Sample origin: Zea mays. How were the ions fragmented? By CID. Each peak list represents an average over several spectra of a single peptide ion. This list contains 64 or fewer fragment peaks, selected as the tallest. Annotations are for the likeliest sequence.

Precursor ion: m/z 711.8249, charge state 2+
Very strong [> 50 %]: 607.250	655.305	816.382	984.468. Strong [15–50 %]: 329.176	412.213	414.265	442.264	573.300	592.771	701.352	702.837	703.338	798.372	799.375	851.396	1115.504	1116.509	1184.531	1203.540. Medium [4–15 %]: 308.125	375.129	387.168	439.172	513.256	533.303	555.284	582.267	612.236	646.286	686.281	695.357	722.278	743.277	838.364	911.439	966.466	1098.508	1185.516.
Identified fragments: y3 +SAM (308.125), y6 +PAM (607.250), y7 +D (722.278), b4 (329.176), b5 +L (442.264), b6 +M (573.300), b7 +Q (701.352), b8 +D (816.382), b10 +PA (984.468), b11 +M (1115.504), b6-18 (555.284), b8-18 (798.372), b10-18 (966.466), b12-18 (1184.531), b12-17 (1185.516), a5 (414.265), internal MQD (375.129), internal PAMS (387.168), b11 iso1 (1116.509)
Putative peptide: LGSALMQDPAMSAM
Conf.: secure
Other contenders: nothing close
Modified residues: none | Elemental formula: C58H99N15O20S3 | Cleavages seen: 7 of 13